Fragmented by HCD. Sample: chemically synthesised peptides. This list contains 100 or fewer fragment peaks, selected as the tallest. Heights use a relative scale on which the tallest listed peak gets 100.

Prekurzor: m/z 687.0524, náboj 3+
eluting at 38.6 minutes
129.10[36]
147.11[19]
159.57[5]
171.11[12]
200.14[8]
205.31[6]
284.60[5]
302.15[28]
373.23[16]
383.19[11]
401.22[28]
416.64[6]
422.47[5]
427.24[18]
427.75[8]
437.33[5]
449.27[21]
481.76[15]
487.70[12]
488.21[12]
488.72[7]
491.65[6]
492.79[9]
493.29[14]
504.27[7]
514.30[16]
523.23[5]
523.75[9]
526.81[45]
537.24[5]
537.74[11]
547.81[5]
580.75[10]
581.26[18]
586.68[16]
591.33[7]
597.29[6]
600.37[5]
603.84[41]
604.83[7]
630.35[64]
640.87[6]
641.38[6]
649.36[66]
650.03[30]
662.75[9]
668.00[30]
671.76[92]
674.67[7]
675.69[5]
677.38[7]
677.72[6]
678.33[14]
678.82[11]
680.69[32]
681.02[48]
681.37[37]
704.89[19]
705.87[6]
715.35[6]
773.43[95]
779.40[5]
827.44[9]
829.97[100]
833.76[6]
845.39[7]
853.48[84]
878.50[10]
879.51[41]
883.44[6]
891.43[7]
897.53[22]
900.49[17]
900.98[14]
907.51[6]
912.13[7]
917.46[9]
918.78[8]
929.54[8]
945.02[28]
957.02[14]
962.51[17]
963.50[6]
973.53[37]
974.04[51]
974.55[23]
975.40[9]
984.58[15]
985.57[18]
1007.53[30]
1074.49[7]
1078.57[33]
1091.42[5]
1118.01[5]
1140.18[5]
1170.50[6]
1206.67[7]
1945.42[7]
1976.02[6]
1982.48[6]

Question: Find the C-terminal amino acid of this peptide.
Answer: K, lysine.

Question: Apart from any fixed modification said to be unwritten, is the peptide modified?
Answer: No modification to report.

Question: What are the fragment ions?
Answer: 129.10 y1-H2O, 147.11 y1, 171.11 b2, 200.14 int(AK), 302.15 b3, 373.23 a4, 401.22 b4, 427.24 y7++, 504.27 b9++, 514.30 b5, 526.81 y9++, 591.33 y10++, 603.84 b11++, 630.35 y16+++, 640.87 y11++, 649.36 y17+++, 681.37 precursor-NH3+++, 704.89 y12++, 773.43 y13++, 829.97 y14++, 853.48 y7, 878.50 b8, 879.51 y15++, 900.49 b16++, 945.02 y16++, 957.02 b17++, 973.53 y17++, 974.04 y17++ isotope, 1007.53 b9, 1078.57 b10, 1206.67 b11

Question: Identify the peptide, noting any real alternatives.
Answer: IGMVIHQVEAKPSVYFIK
Probability correct: 0.99